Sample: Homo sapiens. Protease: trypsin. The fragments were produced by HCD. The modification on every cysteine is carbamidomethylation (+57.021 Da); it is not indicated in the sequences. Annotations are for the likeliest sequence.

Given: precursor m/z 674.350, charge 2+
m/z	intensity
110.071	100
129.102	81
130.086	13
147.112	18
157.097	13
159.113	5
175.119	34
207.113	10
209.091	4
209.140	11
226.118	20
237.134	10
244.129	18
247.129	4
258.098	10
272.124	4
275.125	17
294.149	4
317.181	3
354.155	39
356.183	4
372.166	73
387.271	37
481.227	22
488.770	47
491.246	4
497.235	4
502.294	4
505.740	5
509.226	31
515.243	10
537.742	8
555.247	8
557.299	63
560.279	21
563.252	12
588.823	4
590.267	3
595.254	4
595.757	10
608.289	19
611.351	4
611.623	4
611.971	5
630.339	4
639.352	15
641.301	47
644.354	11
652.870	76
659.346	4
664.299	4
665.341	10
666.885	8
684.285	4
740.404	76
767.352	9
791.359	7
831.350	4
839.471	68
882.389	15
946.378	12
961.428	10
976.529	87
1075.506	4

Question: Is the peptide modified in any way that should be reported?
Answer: No, there is none to report.

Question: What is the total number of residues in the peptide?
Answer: A total of 11 residues.

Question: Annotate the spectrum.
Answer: 110.071 = imm. H, 175.119 = y1, 207.113 = a2, 209.140 = int. HV-CO, 237.134 = int. HV, 247.129 = int. HH-CO, 275.125 = int. HH, 354.155 = b3-H2O, 372.166 = b3, 387.271 = y3, 481.227 = a4, 488.770 = y8 2+, 502.294 = y4, 509.226 = b4, 557.299 = y9 2+, 608.289 = b5, 639.352 = y5, 665.341 = precursor-H2O 2+, 740.404 = y6, 839.471 = y7, 961.428 = b8, 976.529 = y8

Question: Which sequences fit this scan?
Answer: SFHHVTHDLVR
Assignment confidence: 0.99
Other possibilities: n/a

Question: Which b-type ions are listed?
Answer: b3, b4, b5 and b8.

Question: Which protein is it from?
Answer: Transformation/transcription domain-associated protein (TRRAP, Q9Y4A5), residues 1237 to 1247.

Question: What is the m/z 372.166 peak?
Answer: m/z: 372.166 | Ion: b3 | Description: the first 3 residues (SFH), charge 1+

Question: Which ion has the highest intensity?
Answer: The signal at m/z 110.071 is annotated imm. H: the immonium ion of histidine.